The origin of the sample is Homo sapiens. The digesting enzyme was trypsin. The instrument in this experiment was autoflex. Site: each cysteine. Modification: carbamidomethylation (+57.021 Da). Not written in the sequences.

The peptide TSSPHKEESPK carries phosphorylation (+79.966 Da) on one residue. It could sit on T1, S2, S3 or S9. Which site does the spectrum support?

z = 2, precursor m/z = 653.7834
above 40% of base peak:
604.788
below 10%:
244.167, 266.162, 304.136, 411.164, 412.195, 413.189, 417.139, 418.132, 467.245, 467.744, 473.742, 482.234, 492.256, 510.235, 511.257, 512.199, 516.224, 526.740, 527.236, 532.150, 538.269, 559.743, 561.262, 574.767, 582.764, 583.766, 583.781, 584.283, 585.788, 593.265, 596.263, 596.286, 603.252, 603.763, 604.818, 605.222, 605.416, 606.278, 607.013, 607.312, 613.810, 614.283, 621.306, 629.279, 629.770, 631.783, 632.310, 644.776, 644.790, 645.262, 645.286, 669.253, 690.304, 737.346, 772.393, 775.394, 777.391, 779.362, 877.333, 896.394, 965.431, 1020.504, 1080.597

The answer is S9, corresponding to TSSPHKEES(ph)PK. Checked against y3 at 411.164, b5 at 510.235 and y8++ at 516.224: S9 fits, no fit for S3. Checked against b5 at 510.235, y8++ at 516.224 and y9++ at 559.743: S9 fits, no fit for S2. b5 at 510.235, y8++ at 516.224 and y9++ at 559.743: consistent with S9, not with T1.

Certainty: confident, 99%
Assignments: {"244.17": "y2", "411.16": "y3", "669.25": "y5", "516.22": "y8++", "559.74": "y9++", "603.25": "y10++", "510.24": "b5", "896.39": "b8", "467.25": "y8-H3PO4++", "1020.50": "y9-H3PO4", "621.31": "b6-NH3", "965.43": "b9-H3PO4", "482.23": "a5", "604.79": "p-H3PO4++", "644.78": "p-H2O++", "645.29": "p-NH3++", "266.16": "internal-HK", "492.26": "internal-PHKE", "467.74": "y8-H3PO4++ M+1"}